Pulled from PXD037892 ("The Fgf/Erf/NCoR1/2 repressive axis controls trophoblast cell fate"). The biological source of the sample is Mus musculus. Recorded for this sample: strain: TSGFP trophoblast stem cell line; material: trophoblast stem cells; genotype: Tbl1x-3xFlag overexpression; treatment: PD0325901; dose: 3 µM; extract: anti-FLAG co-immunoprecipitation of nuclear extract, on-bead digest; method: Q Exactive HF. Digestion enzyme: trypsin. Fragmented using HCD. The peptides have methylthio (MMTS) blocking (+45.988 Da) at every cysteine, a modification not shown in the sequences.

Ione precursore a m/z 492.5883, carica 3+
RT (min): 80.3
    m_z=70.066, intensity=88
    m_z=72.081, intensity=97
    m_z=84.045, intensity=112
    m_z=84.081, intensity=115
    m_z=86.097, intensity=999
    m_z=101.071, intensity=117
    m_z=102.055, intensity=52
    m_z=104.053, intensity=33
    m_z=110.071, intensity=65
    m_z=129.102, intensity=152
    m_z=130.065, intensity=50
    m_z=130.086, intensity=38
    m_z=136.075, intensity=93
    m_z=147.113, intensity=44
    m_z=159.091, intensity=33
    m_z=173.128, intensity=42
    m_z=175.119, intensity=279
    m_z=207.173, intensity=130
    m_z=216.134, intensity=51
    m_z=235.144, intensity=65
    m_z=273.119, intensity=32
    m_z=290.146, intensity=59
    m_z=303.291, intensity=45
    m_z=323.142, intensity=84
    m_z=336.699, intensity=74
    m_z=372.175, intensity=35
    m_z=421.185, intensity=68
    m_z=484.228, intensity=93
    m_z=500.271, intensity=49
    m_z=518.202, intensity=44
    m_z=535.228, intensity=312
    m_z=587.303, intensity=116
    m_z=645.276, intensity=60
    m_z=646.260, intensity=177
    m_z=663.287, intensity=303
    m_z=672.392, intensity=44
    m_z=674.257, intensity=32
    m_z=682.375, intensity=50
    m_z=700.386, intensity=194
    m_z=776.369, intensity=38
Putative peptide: LSKEELIQNMDR
Reliability: very strong, 99%
Modifications: none
Mass error: -1.3 ppm
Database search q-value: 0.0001
Source protein: Nuclear receptor corepressor 2 (Ncor2, Q9WU42)
Neutral mass: 1474.743 Da
Order taken from the database: L1-E5
Marked peaks: imm(E-H2O) (84.045) | imm(K-NH3) (84.081) | imm(L/I) (86.097) | imm(Q) (101.071) | imm(E) (102.055) | imm(M) (104.053) | a2 (173.128) | y1 (175.119) | internal SK (216.134) | y2-NH3 (273.119) | y2 (290.146) | y5-H2O 2+ (323.142) | internal EEL (372.175) | y3 (421.185) | internal KEEL (500.271) | y4-NH3 (518.202) | y4 (535.228) | b5 (587.303) | y5-H2O (645.276) | y5-NH3 (646.260) | y5 (663.287) | a6 (672.392) | b6-H2O (682.375) | b6 (700.386) | y6 (776.369)